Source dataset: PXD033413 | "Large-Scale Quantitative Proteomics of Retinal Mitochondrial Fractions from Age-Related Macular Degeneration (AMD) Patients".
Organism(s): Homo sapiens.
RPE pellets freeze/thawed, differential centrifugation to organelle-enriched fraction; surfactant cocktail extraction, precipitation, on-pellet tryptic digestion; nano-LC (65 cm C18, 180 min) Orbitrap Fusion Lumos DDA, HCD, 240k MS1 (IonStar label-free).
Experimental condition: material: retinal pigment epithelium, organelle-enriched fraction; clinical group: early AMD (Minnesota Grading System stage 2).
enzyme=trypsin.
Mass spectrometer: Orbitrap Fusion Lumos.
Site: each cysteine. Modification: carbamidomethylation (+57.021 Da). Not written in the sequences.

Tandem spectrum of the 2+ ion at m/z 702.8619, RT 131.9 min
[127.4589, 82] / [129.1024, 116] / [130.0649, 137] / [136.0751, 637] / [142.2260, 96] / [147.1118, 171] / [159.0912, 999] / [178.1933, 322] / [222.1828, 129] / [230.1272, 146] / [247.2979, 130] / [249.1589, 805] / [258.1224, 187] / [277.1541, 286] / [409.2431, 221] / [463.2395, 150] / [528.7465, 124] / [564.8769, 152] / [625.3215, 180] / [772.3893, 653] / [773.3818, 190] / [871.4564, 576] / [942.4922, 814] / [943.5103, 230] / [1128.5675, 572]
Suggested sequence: LYWAVFSEYVK
Est. probability: 99%
Elemental formula: C71H97N13O17; Monoisotopic mass: 1403.7125 Da; Precursor error: -2.3 ppm; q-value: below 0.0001; Species: Homo sapiens; Measured neutral mass: 1403.709 Da
Annotated peaks:
159.0912: immonium W
942.4922: y8
249.1589: a2
772.3893: y6
136.0751: immonium Y
871.4564: y7
1128.5675: y9
277.1541: b2
409.2431: y3
258.1224: internal-WA
625.3215: y5
147.1118: y1
463.2395: b3
230.1272: internal-WA-CO
129.1024: y1-H2O